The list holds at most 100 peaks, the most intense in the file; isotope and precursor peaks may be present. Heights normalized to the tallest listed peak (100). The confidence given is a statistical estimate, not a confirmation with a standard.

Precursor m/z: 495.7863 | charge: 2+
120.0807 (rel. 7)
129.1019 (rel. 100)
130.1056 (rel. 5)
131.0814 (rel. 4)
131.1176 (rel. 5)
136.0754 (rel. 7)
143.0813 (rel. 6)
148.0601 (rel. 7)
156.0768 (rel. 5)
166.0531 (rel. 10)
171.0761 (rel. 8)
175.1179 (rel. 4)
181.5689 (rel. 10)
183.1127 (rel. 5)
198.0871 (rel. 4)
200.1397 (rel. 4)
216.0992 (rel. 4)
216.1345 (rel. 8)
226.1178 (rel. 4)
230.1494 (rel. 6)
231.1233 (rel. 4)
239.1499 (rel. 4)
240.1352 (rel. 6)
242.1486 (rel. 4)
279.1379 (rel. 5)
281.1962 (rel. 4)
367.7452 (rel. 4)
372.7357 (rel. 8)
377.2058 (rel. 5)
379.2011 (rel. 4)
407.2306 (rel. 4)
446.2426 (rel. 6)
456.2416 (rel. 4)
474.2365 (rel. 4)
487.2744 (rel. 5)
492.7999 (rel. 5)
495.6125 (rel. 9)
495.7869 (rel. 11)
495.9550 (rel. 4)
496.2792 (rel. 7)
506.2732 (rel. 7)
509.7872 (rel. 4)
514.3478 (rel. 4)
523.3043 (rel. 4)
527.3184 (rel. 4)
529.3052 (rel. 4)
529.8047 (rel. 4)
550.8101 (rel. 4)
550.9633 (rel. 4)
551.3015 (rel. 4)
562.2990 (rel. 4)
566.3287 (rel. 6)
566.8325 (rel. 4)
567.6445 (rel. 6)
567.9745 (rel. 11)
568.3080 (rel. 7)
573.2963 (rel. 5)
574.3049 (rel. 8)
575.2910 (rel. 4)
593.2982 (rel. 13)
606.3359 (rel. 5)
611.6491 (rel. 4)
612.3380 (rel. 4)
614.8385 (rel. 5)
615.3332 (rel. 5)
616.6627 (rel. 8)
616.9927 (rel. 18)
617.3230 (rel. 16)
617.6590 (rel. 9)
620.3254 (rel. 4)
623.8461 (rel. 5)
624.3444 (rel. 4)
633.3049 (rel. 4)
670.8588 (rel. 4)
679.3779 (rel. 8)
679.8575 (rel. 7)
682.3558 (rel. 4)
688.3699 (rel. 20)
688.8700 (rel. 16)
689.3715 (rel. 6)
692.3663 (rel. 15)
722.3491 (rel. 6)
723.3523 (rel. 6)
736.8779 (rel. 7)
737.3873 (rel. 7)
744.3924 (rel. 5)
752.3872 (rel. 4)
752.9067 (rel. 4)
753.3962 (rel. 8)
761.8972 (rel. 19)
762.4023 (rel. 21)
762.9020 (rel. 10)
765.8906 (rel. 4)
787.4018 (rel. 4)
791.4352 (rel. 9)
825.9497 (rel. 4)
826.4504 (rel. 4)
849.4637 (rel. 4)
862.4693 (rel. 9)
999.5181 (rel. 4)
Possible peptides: {"KAVVGEKIM(ox)": "90%"}
Molecular formula: C43H79N11O13S
Error: +0.1 ppm
Protein match: Syntaxin-binding protein 1 (STXBP1, P61764)
Residues: 7-15
Taxon: Homo sapiens
Peak identities:
166.05 y1+
183.11 b2-NH3+
200.14 b2+
279.14 y2+
281.20 b3-H2O+
407.23 y3+
487.27 prec-NH3++
495.79 prec++
566.33 b6-H2O+
575.29 y5-H2O+
593.30 y5+
692.37 y6+
791.44 y7+
862.47 y8+

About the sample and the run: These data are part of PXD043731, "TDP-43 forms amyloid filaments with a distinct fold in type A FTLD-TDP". Source organism: Homo sapiens. Digestion: chymotrypsin. Measured on Orbitrap Eclipse (HCD).